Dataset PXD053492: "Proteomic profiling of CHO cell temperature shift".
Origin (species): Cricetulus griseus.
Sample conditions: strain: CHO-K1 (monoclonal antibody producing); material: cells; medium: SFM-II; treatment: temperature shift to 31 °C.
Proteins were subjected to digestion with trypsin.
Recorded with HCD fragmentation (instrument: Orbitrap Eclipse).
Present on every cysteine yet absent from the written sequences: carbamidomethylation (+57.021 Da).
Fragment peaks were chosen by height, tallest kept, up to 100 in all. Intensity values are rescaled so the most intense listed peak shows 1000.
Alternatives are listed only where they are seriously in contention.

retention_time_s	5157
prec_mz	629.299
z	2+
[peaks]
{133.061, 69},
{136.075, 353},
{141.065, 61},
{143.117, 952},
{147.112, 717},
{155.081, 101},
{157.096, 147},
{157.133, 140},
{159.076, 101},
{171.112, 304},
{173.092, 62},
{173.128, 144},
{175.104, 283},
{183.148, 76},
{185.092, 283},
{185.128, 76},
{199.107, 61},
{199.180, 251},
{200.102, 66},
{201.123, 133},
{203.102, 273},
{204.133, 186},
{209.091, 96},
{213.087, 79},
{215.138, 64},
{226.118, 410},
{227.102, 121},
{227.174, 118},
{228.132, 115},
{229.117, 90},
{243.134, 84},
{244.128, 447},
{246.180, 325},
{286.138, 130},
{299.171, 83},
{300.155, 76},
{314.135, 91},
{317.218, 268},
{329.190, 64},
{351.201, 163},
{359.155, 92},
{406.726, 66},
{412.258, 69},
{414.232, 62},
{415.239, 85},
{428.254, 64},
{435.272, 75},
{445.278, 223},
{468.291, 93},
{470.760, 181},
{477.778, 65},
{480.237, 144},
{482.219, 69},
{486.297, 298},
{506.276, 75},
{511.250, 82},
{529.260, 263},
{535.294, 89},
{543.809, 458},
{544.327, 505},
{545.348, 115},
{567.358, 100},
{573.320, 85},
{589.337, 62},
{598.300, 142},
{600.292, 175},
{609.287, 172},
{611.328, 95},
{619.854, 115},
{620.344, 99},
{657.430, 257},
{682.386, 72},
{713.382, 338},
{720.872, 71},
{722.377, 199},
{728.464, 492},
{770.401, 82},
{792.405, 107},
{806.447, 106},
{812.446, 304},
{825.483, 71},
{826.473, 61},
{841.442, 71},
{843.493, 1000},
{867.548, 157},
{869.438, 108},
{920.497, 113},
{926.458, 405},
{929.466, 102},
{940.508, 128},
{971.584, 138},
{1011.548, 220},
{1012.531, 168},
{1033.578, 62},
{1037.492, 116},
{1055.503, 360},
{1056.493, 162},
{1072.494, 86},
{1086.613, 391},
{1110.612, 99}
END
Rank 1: TTEGFLEEFGK (secure)
Mods: none | Matched intensity: 17% | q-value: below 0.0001 | Residues the ladder does not order: none
Ions assigned: 147.112 is y1, 185.092 is b2-H2O, 203.102 is b2, 204.133 is y2, 314.135 is b3-H2O, 351.201 is y3, 609.287 is y5, 722.377 is y6, 869.438 is y7, 926.458 is y8, 1037.492 is y9-H2O, 1055.503 is y9